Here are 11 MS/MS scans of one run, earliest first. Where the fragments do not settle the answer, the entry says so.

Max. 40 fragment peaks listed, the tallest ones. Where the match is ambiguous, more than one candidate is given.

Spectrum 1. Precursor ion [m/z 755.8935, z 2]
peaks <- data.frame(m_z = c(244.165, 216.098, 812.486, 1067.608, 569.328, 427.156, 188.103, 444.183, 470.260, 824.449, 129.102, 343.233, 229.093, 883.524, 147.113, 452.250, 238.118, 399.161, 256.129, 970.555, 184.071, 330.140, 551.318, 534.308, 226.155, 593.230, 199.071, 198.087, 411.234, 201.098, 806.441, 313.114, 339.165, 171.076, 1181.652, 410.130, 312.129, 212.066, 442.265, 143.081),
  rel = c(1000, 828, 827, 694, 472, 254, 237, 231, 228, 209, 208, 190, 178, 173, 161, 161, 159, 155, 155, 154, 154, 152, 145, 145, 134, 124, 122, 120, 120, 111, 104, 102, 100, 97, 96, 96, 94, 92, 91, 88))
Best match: NTNNPSAPGTTIVPK
P(correct): 0.99
Close rivals: none
Molecular formula: C64H107N19O23 | Protein: Aspartokinase (Cthe_1375, A3DF78) | Residues whose order the peaks leave open: N1-T2, P8-I12
Ion assignments:
129.102 y1-H2O
147.113 y1
188.103 a2
198.087 b2-H2O
199.071 b2-NH3
201.098 int(NN-CO)
216.098 b2
226.155 y2-H2O
229.093 int(NN)
238.118 int(PSA-H2O)
244.165 y2
256.129 int(PSA)
312.129 b3-H2O
313.114 b3-NH3
330.140 b3
343.233 y3
427.156 b4-NH3
442.265 y9 2+
444.183 b4
470.260 int(PGTTI)
534.308 y11 2+
569.328 int(PGTTIV)
812.486 y8
883.524 y9
970.555 y10
1067.608 y11
1181.652 y12

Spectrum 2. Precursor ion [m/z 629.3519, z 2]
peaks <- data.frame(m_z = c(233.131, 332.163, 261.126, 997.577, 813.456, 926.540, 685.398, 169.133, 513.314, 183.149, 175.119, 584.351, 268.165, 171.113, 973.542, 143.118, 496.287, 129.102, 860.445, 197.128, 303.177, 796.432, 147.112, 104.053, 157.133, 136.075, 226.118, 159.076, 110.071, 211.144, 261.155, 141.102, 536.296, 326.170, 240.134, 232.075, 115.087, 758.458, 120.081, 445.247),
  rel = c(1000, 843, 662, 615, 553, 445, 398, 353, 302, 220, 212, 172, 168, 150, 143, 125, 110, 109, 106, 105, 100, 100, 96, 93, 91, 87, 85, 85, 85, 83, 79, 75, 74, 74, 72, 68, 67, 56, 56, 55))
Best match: M[Oxidation]IAIQTAPQIR
P(correct): 0.99
Close rivals: none
Molecular formula: C54H96N16O16S | Protein: Toxic anion resistance family protein (Cst_c05840, L7VM90) | Residues whose order the peaks leave open: M1-I2, P8-I10
Ion assignments:
104.053 imm M
175.119 y1
197.128 b2-CH4SO
226.118 int(PQ)
233.131 a2
261.126 b2
268.165 b3-CH4SO
332.163 b3
445.247 b4
496.287 y4-NH3
513.314 y4
584.351 y5
685.398 y6
796.432 y7-NH3
813.456 y7
926.540 y8
997.577 y9

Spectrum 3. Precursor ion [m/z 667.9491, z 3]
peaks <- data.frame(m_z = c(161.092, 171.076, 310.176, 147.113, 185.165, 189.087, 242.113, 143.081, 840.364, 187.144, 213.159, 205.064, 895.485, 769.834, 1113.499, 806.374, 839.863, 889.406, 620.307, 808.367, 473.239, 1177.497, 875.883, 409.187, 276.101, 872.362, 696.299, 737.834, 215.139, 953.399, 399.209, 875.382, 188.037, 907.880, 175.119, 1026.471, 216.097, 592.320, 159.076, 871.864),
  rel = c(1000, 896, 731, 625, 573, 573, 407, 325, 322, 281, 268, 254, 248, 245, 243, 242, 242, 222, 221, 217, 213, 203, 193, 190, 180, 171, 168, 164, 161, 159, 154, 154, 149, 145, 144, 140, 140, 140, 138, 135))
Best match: TSAGM[Oxidation]FDVSHM[Oxidation]GEFYYK
P(correct): 0.99
Close rivals: none
Molecular formula: C89H124N20O29S2 | Protein: Aminomethyltransferase (gcvT, B5Y9D5) | Residues whose order the peaks leave open: T1-S2, G4-M5, D7-V8, S9-H10, G12-E13
Ion assignments:
147.113 y1
159.076 int(SA)
161.092 a2
171.076 b2-H2O
189.087 b2
205.064 int(GM[Oxidation])
216.097 int(SAG)
242.113 b3-H2O
276.101 int(AGM[Oxidation])
310.176 y2
473.239 y3
620.307 y4
696.299 y11 2+
737.834 y12-CH4SO 2+
769.834 y12 2+
806.374 y6
839.863 y14-CH4SO 2+
840.364 y14-CH4SO 2+ iso1
871.864 y14 2+
872.362 y14 2+ iso1
889.406 y7-CH4SO
953.399 y7
1026.471 y8-CH4SO
1113.499 y9-CH4SO
1177.497 y9

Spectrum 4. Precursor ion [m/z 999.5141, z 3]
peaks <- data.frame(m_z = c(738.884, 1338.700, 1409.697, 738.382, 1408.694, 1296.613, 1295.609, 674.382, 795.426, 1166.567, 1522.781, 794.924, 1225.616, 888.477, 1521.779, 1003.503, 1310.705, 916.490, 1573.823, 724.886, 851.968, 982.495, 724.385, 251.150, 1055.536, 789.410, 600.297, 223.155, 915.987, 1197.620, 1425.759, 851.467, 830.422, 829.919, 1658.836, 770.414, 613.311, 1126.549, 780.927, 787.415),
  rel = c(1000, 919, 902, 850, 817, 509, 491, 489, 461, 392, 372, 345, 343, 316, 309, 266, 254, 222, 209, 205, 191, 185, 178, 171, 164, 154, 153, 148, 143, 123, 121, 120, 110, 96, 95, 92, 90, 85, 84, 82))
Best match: TAENVVRPDGSVVHIIEYDIDTGEVIR
P(correct): 0.60
Close rivals: none
Ion assignments:
613.311 b12 2+
674.382 y6
770.414 b7
789.410 y7
982.495 b9
1126.549 b11
1197.620 a12
1225.616 b12

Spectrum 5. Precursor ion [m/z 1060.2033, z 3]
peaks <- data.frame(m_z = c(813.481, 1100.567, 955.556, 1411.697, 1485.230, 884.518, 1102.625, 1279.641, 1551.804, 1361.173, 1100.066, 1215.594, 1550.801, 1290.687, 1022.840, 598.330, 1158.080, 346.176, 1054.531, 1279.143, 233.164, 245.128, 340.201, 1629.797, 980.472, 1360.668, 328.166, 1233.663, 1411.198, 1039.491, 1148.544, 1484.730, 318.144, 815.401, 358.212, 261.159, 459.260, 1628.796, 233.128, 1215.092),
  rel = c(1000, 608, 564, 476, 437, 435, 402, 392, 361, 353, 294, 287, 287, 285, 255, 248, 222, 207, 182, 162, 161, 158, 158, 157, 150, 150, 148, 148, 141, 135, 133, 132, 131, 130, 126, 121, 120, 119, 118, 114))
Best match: LPFTYKDDLRDTYPYGMFAAPLSEIVR
P(correct): 0.99
Close rivals: none
Molecular formula: C148H220N34O42S | Protein: Phenylacetate-coenzyme A ligase (Cthe_0615, A3DD21) | Residues whose order the peaks leave open: L1-P2, L9-Y13, P14-Y15, P21-R27
Ion assignments:
245.128 int(PF)
318.144 int(PYG)
328.166 int(PFT-H2O)
340.201 b3-H2O
346.176 int(PFT)
358.212 b3
459.260 b4
813.481 y7
884.518 y8
955.556 y9
980.472 b8
1054.531 parent-NH3 3+
1100.066 y19 2+
1100.567 y19 2+ iso1
1102.625 y10
1215.092 y21 2+
1215.594 y21 2+ iso1
1233.663 y11
1279.143 y22 2+
1279.641 y22 2+ iso1
1290.687 y12
1360.668 y23 2+
1361.173 y23 2+ iso1
1411.198 y24 2+
1484.730 y25 2+
1485.230 y25 2+ iso1
1550.801 y14
1551.804 y14 iso1
1628.796 b13
1629.797 b13 iso1

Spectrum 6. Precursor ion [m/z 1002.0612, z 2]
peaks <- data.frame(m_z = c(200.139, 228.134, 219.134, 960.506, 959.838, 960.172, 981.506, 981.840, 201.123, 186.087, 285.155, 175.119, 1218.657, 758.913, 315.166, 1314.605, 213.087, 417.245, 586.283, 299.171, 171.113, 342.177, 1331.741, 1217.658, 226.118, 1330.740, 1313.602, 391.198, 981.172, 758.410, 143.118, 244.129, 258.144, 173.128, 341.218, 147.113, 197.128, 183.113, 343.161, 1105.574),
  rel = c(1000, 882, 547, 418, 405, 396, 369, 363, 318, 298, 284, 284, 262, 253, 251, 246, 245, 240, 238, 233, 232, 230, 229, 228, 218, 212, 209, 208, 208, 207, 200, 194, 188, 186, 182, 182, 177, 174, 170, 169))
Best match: NLDKDKLNYLINAVGISL
P(correct): 0.90
Close rivals: none
Molecular formula: C90H151N23O28 | Protein: Type IV pilus assembly protein PilM (Cthe_0656, A3DD62) | Residues whose order the peaks leave open: N1-L2, K4-D5, K6-L10, N12-A13, V14-I16, S17-L18
Ion assignments:
200.139 a2
201.123 y2-H2O
219.134 y2
228.134 b2
258.144 int(GIS)
285.155 int(NAV)
299.171 int(INA)
315.166 a3
341.218 int(LIN)
342.177 int(NAVG)
343.161 b3
391.198 int(LNY)
586.283 b5
758.410 b13 2+
758.913 b13 2+ iso1
1217.658 b10
1218.657 b10 iso1
1330.740 b11
1331.741 b11 iso1

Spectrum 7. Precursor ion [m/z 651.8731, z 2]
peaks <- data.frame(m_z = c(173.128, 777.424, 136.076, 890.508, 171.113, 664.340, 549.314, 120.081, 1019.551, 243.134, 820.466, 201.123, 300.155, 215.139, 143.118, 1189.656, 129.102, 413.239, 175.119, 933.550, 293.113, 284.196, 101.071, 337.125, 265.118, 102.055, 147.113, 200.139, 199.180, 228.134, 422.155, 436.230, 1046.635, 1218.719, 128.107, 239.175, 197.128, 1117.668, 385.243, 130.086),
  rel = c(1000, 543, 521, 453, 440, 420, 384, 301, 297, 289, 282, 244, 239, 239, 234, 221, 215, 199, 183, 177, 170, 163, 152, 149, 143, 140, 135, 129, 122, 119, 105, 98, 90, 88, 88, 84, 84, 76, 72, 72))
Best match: IGLELLDINFR
P(correct): 0.99
Close rivals: none
Molecular formula: C60H99N15O17 | Protein: Glycosyl transferase group 1 (Cst_c07770, L7VMT8) | Residues whose order the peaks leave open: N9-F10
Ion assignments:
102.055 imm E
120.081 imm F
143.118 a2
171.113 b2
175.119 y1
200.139 int(IN-CO)
215.139 int(LE-CO)
228.134 int(IN)
243.134 int(LE)
284.196 b3
300.155 int(GLE)
385.243 a4
413.239 b4
436.230 y3
549.314 y4
664.340 y5
777.424 y6
890.508 y7
1019.551 y8
1189.656 y10

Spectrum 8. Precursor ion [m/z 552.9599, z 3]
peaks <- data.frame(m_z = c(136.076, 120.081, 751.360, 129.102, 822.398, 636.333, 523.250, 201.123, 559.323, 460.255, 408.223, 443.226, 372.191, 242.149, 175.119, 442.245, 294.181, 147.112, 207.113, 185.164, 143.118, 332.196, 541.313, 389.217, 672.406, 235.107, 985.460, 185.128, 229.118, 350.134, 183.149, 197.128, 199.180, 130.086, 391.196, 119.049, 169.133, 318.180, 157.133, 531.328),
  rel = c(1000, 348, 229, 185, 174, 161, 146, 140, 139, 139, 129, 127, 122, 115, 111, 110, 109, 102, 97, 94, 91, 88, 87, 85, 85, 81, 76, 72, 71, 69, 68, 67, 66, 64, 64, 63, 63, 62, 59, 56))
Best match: QLFAVIYADLDNFK
P(correct): 0.99
Close rivals: none
Molecular formula: C79H117N17O22 | Protein: Stage 0 sporulation protein A homolog (Cthe_1805, A3DGE7) | Residues whose order the peaks leave open: Q1-L2
Ion assignments:
120.081 imm F
129.102 y1-H2O
130.086 y1-NH3
136.076 imm Y
147.112 y1
201.123 int(DL-CO)
207.113 int(YA-CO)
229.118 int(DL)
235.107 int(YA)
242.149 b2
294.181 y2
318.180 int(FAV)
332.196 int(LFA)
350.134 int(YAD)
372.191 b3-NH3
389.217 b3
391.196 y3-NH3
408.223 y3
442.245 b4-H2O
443.226 b4-NH3
460.255 b4
523.250 y4
531.328 a5
541.313 b5-H2O
559.323 b5
636.333 y5
672.406 b6
751.360 y6
822.398 y7
985.460 y8

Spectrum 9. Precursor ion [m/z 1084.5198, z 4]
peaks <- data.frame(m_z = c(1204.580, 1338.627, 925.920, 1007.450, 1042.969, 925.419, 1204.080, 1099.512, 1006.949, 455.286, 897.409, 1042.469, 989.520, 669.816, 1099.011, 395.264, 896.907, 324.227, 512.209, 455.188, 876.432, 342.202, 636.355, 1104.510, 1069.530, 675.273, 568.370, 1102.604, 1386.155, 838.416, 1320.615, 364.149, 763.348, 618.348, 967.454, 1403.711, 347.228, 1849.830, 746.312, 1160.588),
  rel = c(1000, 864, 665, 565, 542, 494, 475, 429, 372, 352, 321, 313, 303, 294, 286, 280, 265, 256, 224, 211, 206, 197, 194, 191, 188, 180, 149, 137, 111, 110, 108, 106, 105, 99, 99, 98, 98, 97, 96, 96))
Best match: LLLDIYEELGADGYSFEPIIAYGPNGADPHHESDSTTSLK
P(correct): 0.90
Close rivals: none
Molecular formula: C194H288N46O67 | Protein: Proline dipeptidase (pepQ, B5Y692) | Residues whose order the peaks leave open: L1-D4, Y6-E8, G10-E17, P18-I19, P24-D28, P29-H30, S33-D34, S35-T37, S38-K40
Ion assignments:
324.227 int(PII)
342.202 int(LLD)
347.228 y3
364.149 int(SFE)
395.264 int(PIIA)
455.188 int(PNGAD)
455.286 b4
568.370 b5
618.348 y6-H2O
636.355 y6
669.816 y12 2+
838.416 y8
896.907 y17 2+
897.409 y17 2+ iso1
925.419 y18 2+
925.920 y18 2+ iso1
967.454 y9
989.520 b8
1006.949 y19 2+
1007.450 y19 2+ iso1
1042.469 y20 2+
1042.969 y20 2+ iso1
1099.011 y21 2+
1099.512 y21 2+ iso1
1102.604 b9
1104.510 y10
1204.080 y23 2+
1204.580 y23 2+ iso1
1320.615 y12-H2O
1338.627 y12
1849.830 y18

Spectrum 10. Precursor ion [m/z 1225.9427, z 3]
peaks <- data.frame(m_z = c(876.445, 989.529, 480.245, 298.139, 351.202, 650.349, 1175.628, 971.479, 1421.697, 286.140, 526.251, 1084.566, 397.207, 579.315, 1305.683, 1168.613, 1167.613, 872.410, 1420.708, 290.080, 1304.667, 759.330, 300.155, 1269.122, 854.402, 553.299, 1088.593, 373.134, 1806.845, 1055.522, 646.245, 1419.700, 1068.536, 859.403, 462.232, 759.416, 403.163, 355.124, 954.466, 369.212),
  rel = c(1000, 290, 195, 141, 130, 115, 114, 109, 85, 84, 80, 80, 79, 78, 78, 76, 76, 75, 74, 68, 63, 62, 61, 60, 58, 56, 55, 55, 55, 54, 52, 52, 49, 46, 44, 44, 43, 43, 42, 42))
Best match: LVSQWEDLITLC[Carbamidomethyl]ELGIEEQDESVIPEAVEGFK
P(correct): 0.90
Close rivals: none
Molecular formula: C163H255N37O57S | Protein: Peptide chain release factor 2 (prfB, A3DCC4) | Residues whose order the peaks leave open: L1-L8, T10-Q19, P25-E26, G30-K32
Ion assignments:
286.140 int(VEG)
290.080 int(C[Carbamidomethyl]E)
298.139 int(PEA)
300.155 int(ELG)
351.202 y3
355.124 int(EQD-H2O)
373.134 int(EQD)
397.207 int(PEAV)
403.163 int(LC[Carbamidomethyl]E)
462.232 y4-H2O
480.245 y4
526.251 int(PEAVE)
579.315 y5
650.349 y6
876.445 y8
971.479 b8
989.529 y9
1084.566 b9
1088.593 y10
1167.613 b10-H2O
1168.613 b10-H2O iso1
1175.628 y11
1304.667 y12
1419.700 y13
1420.708 y13 iso1

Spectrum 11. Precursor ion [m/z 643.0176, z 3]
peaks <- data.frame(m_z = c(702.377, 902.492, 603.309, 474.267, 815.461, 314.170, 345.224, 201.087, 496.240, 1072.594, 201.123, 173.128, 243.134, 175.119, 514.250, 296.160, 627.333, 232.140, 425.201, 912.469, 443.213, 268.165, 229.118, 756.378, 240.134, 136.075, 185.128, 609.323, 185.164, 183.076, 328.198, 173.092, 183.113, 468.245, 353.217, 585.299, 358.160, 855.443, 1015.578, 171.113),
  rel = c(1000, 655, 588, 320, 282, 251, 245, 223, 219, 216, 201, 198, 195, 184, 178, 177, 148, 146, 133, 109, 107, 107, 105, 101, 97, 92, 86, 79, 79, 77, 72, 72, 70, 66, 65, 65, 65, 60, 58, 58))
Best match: EAIEAIEVGISIVEELGR
P(correct): 0.99
Close rivals: none
Molecular formula: C84H143N21O30 | Protein: Nicotinate-nucleotide--dimethylbenzimidazole phosphoribosyltransferase (cobT, A3DF00) | Residues whose order the peaks leave open: E1-A2
Ion assignments:
171.113 int(GI)
173.092 a2
173.128 int(IS-CO)
175.119 y1
183.076 b2-H2O
183.113 int(IS-H2O)
185.128 int(AI)
201.087 b2
201.123 int(IS)
229.118 int(EV)
232.140 y2
243.134 int(IE)
296.160 b3-H2O
314.170 b3
328.198 y3-NH3
345.224 y3
358.160 int(VEE)
425.201 b4-H2O
443.213 b4
474.267 y4
496.240 b5-H2O
514.250 b5
585.299 y5-H2O
603.309 y5
609.323 b6-H2O
627.333 b6
702.377 y6
756.378 b7
815.461 y7
855.443 b8
902.492 y8
912.469 b9
1015.578 y9
1072.594 y10

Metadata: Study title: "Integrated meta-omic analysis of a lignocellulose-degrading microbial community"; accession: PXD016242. Experimental condition: organism: SEM1b microbial consortium (Ruminiclostridium thermocellum, Coprothermobacter proteolyticus, Methanothermobacter thermautotrophicus and others); material: cells from culture; medium: spruce cellulose medium; time: 18 h. Digest: trypsin. The measurements used Q Exactive as the mass spectrometer and HCD for fragmentation.